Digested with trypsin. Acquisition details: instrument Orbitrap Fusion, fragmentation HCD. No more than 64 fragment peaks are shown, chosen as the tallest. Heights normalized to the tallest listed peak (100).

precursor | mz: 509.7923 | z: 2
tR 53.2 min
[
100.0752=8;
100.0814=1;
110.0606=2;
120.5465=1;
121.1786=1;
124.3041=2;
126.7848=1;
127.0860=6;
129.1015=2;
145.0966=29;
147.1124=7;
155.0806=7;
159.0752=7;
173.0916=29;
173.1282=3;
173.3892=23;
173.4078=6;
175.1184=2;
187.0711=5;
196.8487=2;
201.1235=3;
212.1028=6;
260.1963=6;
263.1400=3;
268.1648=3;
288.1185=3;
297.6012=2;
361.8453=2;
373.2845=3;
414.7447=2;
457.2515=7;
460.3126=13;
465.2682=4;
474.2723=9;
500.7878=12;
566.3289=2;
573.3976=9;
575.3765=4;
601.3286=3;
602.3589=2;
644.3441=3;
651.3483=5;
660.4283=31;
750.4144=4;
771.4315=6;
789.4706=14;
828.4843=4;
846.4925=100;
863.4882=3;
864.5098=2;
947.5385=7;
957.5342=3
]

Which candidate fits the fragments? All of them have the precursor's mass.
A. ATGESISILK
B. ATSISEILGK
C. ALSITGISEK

Best fit: A

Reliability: 99%
Fragment matches: 846.4925 = y8; 660.4283 = y6; 145.0966 = a2; 173.0916 = b2; 789.4706 = y7; 460.3126 = y4; 500.7878 = precursor-H2O(2+); 573.3976 = y5; 474.2723 = y9(2+); 159.0752 = internal TG; 947.5385 = y9; 155.0806 = b2-H2O; 147.1124 = y1; 212.1028 = b3-H2O; 260.1963 = y2; 187.0711 = internal GE; 465.2682 = y9-H2O(2+); 828.4843 = y8-H2O; 173.1282 = internal SI-CO; 288.1185 = internal TGE; 373.2845 = y3; 201.1235 = internal SI; 414.7447 = y8-H2O(2+); 129.1015 = y1-H2O